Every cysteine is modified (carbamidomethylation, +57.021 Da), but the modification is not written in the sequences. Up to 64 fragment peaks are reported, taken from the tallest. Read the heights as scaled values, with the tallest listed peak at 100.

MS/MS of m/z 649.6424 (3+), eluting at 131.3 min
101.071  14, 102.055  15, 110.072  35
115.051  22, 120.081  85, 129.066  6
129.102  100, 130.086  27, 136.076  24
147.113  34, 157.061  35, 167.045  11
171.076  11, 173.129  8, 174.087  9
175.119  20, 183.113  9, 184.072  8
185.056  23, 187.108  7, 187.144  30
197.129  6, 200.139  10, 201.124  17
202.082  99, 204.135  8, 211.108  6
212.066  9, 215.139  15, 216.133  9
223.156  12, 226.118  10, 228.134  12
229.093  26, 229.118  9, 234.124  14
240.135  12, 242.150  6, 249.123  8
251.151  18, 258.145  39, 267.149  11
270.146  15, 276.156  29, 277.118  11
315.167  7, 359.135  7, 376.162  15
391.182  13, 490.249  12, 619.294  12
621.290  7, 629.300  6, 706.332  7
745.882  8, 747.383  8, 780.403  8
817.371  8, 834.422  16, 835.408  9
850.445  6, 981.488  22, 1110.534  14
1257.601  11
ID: SNINNFFEFSKEVDEK, almost certain
PTMs: none
Monoisotopic mass: 1945.9058 Da
Explained intensity: 63%
From protein: Nesprin-2 (SYNE2, Q8WXH0)
Position in protein: 4986-5001
Protein's organism: Homo sapiens
Observed mass: 1945.905 Da
Order not shown by the fragments: S1-N2, N4-F6
Interpreted peaks:
- 129.102: y1-H2O
- 202.082: b2
- 120.081: immonium F
- 258.145: y2-H2O
- 147.113: y1
- 276.156: y2
- 130.086: y1-NH3
- 229.093: internal NN
- 185.056: b2-NH3
- 981.488: y8
- 201.124: internal EV-CO
- 834.422: y7
- 102.055: immonium E
- 376.162: internal NNF
- 1110.534: y9
- 391.182: y3
- 228.134: internal NI
- 619.294: y5
- 490.249: y4
- 1257.601: y10
- 277.118: internal FE
- 200.139: internal NI-CO
- 216.133: internal SK
- 229.118: internal EV
- 174.087: a2
- 249.123: internal FE-CO
- 184.072: b2-H2O
- 747.383: y6
- 315.167: b3
- 629.300: y10^2
- 211.108: internal EV-H2O

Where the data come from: Sample origin: Homo sapiens. Cleaved with trypsin. The experiment used HCD for fragmentation.